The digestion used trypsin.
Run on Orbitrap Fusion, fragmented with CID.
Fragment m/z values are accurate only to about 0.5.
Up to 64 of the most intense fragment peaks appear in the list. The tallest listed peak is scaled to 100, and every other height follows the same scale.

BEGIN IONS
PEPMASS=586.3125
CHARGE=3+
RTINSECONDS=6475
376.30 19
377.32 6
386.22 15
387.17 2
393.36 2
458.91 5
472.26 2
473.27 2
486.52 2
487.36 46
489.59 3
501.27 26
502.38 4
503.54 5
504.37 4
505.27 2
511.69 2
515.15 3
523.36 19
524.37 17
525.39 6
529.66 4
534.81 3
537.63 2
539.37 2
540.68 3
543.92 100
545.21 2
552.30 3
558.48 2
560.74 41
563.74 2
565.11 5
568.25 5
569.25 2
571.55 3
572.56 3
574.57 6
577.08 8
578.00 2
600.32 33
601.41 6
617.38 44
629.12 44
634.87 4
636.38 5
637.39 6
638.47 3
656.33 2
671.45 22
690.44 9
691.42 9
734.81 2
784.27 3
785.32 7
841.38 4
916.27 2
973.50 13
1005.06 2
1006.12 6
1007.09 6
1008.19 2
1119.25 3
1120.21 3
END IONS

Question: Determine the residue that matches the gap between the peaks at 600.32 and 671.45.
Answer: The gap comes to 71.13. The residue that fits is alanine (A), residue mass 71.04.

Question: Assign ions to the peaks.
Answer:
m/z 386.22: y3 +PNR
m/z 501.27: y4 +D
m/z 600.32: y5 +V
m/z 671.45: y6 +A
m/z 841.38: y8 +GL
m/z 472.26: b2 +[+229.1629]-QN
m/z 656.33: b4 +LA
m/z 973.50: b7 +EMG
m/z 487.36: b7++
m/z 543.92: b8++ +L
m/z 629.12: b10++ +AV
m/z 691.42: y13-H2O++
m/z 534.81: b8-H2O++
m/z 387.17: y3 isotope
m/z 502.38: y4 isotope
m/z 601.41: y5 isotope

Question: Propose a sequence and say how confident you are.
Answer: [+229.1629]-QNLAEMGLAVDPNR
Confidence: secure, 99%

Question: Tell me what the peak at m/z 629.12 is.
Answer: The identity of the m/z 629.12 peak is b10++: the first 10 residues (QNLAEMGLAV), charge 2+.

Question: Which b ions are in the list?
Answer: b2, b4, b7, b8 and b10.

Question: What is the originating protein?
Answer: Nucleolar protein 16 (NOP16, Q9Y3C1), residues 51 to 64.

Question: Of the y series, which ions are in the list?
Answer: y3, y4, y5, y6 and y8.